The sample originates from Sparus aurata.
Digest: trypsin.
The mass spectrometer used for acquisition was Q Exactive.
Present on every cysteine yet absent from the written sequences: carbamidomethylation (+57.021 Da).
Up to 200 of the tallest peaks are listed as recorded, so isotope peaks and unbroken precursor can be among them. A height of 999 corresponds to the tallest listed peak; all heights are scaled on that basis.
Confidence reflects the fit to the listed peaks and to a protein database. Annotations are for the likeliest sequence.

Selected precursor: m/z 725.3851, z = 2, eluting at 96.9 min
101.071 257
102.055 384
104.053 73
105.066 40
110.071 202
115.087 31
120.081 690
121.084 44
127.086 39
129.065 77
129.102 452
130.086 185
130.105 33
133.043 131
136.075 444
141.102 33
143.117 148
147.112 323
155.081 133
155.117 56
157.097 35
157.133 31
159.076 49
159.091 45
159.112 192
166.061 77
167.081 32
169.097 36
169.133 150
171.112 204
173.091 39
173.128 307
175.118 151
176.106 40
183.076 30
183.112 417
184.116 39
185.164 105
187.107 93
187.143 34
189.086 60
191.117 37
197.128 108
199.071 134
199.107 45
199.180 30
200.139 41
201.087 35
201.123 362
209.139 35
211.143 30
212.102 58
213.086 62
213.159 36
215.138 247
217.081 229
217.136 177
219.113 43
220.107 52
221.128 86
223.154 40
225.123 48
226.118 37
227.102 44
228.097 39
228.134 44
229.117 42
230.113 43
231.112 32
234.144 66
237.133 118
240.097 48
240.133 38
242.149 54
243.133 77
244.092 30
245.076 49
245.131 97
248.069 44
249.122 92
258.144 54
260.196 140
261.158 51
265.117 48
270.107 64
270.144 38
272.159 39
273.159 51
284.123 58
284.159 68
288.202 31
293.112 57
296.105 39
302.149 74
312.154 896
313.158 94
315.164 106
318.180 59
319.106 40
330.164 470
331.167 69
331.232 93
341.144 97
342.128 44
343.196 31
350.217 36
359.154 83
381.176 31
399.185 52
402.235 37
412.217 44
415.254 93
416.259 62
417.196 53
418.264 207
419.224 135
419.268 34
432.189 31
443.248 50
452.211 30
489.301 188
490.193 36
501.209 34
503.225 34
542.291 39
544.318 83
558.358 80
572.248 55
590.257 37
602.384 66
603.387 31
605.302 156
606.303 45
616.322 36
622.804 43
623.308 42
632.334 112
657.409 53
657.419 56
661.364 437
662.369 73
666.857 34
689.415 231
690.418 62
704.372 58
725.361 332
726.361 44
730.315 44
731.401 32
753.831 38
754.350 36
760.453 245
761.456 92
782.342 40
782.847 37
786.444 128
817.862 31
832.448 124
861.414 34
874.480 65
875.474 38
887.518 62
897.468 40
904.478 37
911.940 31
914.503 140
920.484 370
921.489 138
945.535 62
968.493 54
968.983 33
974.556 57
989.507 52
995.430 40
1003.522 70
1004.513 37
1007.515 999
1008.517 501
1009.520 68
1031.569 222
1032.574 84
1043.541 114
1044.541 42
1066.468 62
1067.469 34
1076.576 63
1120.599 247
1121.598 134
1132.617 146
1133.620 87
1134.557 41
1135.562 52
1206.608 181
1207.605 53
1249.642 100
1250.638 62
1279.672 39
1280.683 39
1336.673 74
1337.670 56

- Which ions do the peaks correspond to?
  - 102.055: Imm-E
- 129.102: y1-H2O
- 130.086: y1-NH3
- 130.105: y1-H2O isotope
- 133.043: Imm-C(cam)
- 147.112: y1
- 173.128: a2
- 183.112: b2-H2O
- 184.116: b2-H2O isotope
- 201.123: b2
- 212.102: int(ASA-H2O)
- 230.113: int(ASA)
- 260.196: y2
- 272.159: int(ASL)
- 312.154: b3-H2O
- 313.158: b3-H2O isotope
- 319.106: int(SCA)
- 330.164: b3
- 331.167: b3 isotope
- 331.232: y3
- 343.196: int(ASLA)
- 415.254: a4
- 417.196: int(SEIS)
- 418.264: y4
- 419.268: y4 isotope
- 432.189: int(ISCA)
- 443.248: b4
- 489.301: y5
- 490.193: int(EISC)
- 602.384: y6
- 603.387: y6 isotope
- 616.322: y12-H2O++
- 689.415: y7
- 690.418: y7 isotope
- 760.453: y8
- 761.456: y8 isotope
- 920.484: y9
- 921.489: y9 isotope
- 989.507: y10-H2O
- 1007.515: y10
- 1008.517: y10 isotope
- 1009.520: y10 2nd isotope
- 1120.599: y11
- 1121.598: y11 isotope
- 1249.642: y12
- 1250.638: y12 isotope
- 1336.673: y13
- 1337.670: y13 isotope

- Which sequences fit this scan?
  LSEISCASLASALK, 90% or LSELSCASLASALK, 5%
The I/L forms fit the peaks equally well.
Probably mixed in: LMYEQELQQLR [z=2] - y1 175.118, b2 245.131, y2 288.202, y3 416.259, y4 544.318, y6 786.444, y7 914.503, y8 1043.541, y9 1206.608